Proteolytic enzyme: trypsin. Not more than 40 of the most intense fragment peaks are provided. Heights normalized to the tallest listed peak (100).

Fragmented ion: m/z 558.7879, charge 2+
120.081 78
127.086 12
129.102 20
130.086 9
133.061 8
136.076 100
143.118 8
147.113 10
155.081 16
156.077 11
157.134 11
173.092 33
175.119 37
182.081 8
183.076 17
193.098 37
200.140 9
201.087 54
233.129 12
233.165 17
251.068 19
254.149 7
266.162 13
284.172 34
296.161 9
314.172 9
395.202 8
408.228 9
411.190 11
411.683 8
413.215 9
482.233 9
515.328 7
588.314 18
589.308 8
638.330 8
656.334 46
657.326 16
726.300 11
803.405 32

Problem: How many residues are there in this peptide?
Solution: It has 10 residues.

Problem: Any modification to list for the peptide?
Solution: No.

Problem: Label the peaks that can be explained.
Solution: {"147.113": "y1", "284.172": "y2", "413.215": "y3", "656.334": "y6", "803.405": "y7", "201.087": "b2", "314.172": "b3", "129.102": "y1-18", "130.086": "y1-17", "266.162": "y2-18", "395.202": "y3-18", "638.330": "y6-18", "183.076": "b2-18", "296.161": "b3-18", "173.092": "a2", "120.081": "imm. F"}

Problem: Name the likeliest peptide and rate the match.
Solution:
#1 EALFGSVEHK, near certain

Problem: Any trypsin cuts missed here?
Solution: None were missed.